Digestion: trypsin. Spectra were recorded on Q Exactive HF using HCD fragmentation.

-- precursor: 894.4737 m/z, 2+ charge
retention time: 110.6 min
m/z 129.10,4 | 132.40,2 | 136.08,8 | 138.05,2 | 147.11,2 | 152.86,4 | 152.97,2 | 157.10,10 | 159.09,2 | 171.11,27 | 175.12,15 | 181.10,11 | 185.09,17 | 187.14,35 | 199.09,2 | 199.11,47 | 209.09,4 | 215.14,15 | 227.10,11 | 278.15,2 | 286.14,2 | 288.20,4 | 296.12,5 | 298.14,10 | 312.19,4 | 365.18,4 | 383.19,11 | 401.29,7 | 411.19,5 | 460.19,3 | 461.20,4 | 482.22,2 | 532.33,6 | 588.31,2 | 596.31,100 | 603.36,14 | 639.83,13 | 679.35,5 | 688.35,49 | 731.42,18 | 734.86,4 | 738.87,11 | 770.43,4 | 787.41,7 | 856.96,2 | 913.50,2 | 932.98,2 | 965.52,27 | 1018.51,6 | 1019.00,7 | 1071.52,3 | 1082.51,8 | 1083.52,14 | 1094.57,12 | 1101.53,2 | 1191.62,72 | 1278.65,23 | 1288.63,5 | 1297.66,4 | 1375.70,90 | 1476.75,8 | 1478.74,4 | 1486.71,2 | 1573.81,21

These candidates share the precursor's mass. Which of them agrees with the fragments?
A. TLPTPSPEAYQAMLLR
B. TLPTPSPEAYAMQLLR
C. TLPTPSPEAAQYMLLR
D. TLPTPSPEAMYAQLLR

Best fit: A

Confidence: secure
Fragment ions: 136.08 = imm. Y; 157.10 = internal PS-CO; 171.11 = internal PT-CO; 175.12 = y1; 181.10 = internal PT-H2O; 185.09 = internal PS; 187.14 = a2; 199.11 = internal PT; 209.09 = internal PE-H2O; 215.14 = b2; 227.10 = internal PE; 286.14 = internal TPS; 288.20 = y2; 298.14 = internal PEA; 312.19 = b3; 383.19 = internal PTPS; 401.29 = y3; 411.19 = internal PSPE; 482.22 = internal PSPEA; 532.33 = y4; 596.31 = y10++; 603.36 = y5; 639.83 = y11++; 679.35 = y12-H2O++; 688.35 = y12++; 731.42 = y6; 738.87 = y13++; 787.41 = y14++; 965.52 = y8; 1094.57 = y9; 1191.62 = y10; 1278.65 = y11; 1375.70 = y12; 1476.75 = y13; 1573.81 = y14